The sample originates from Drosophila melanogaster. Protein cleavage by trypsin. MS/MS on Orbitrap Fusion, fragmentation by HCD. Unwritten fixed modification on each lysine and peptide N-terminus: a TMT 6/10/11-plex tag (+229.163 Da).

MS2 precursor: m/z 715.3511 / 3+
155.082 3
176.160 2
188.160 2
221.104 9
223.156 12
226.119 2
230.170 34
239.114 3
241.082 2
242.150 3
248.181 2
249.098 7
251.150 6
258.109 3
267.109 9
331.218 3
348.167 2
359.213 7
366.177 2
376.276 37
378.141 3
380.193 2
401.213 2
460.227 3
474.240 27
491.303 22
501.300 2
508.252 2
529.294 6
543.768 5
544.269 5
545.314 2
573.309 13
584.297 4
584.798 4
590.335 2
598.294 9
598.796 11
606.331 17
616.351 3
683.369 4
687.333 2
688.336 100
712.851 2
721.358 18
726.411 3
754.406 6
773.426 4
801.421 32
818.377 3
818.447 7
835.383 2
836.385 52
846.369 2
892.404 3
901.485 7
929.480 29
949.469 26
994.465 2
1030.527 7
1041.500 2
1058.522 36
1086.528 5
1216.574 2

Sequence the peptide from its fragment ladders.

A neutral mass of 2143.031 Da follows from the precursor at m/z 715.3511 with charge 3+.

The y-ion series, read from the C-terminus, with a start of 19.018 (water plus a proton):
y1 376.276: +357.258 = K(+229.16)
y2 491.303: +115.027 = D
y3 606.331: +115.028 = D
y4 721.358: +115.027 = D
y5 836.385: +115.027 = D
y6 949.469: +113.084 = L/I
y7 1086.528: +137.059 = H
From the last y ion to the whole peptide (MH+): 1057.51 = a gap (residues unknown)

b-ion ladder, read starting at the N-terminus, from a single proton (1.007):
b1 359.213: +358.206 = E with the terminal +229.16
b2 474.240: +115.027 = D
b3 573.309: +99.069 = V
b4 688.336: +115.027 = D
b5 801.421: +113.085 = L/I
b6 929.480: +128.059 = Q
b7 1058.522: +129.042 = E

The match is EDVDLQEHIDDDDK (calculated mass 2143.032 Da). Telling L from I takes more than these masses.

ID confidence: 0.99
Interpreted peaks: 376.276 -> y(1) +K | 491.303 -> y(2) +D | 606.331 -> y(3) +D | 721.358 -> y(4) +D | 836.385 -> y(5) +D | 949.469 -> y(6) +I | 1086.528 -> y(7) +H | 543.768 -> y(7) 2+ | 359.213 -> b(1) +E | 474.240 -> b(2) +D | 573.309 -> b(3) +V | 688.336 -> b(4) +D | 801.421 -> b(5) +L | 929.480 -> b(6) +Q | 1058.522 -> b(7) +E | 598.294 -> b(8) 2+ +H | 818.377 -> y(5)-H2O | 1041.500 -> b(7)-NH3 | 331.218 -> a(1) | 545.314 -> a(3) | 773.426 -> a(5) | 901.485 -> a(6) | 1030.527 -> a(7) | 223.156 -> HI-CO internal | 239.114 -> EH-CO internal | 242.150 -> LQ internal | 249.098 -> EH-H2O internal | 251.150 -> HI internal | 258.109 -> QE internal | 267.109 -> EH internal | 366.177 -> HID internal | 380.193 -> EHI internal | 508.252 -> LQEH internal | 230.170 -> tag ion | 544.269 -> y(7) 2+ isotope | 598.796 -> b(8) 2+ isotope